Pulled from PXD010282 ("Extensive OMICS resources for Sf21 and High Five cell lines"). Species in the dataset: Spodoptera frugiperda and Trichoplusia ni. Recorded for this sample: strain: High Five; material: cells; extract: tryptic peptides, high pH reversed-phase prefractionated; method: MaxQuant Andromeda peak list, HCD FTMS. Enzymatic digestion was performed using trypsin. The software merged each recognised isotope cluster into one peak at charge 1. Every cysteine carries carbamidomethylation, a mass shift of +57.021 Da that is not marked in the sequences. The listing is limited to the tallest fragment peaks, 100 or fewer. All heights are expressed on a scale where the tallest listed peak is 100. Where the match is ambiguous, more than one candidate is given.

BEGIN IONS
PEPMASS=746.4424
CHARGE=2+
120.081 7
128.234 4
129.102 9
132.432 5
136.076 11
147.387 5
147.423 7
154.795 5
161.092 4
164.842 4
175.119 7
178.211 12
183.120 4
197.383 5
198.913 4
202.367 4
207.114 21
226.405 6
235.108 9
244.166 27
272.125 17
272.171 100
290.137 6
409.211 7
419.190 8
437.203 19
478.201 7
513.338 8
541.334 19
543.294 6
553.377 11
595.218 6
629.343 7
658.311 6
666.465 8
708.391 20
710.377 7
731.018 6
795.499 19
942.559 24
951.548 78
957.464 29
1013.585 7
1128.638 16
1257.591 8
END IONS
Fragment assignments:
244.166 → y2 +PK
951.548 → y9
541.334 → b5
129.102 → y1-H2O
513.338 → a5
Likeliest peptide: KAVEIPTAPIVEPK
Confidence: toss-up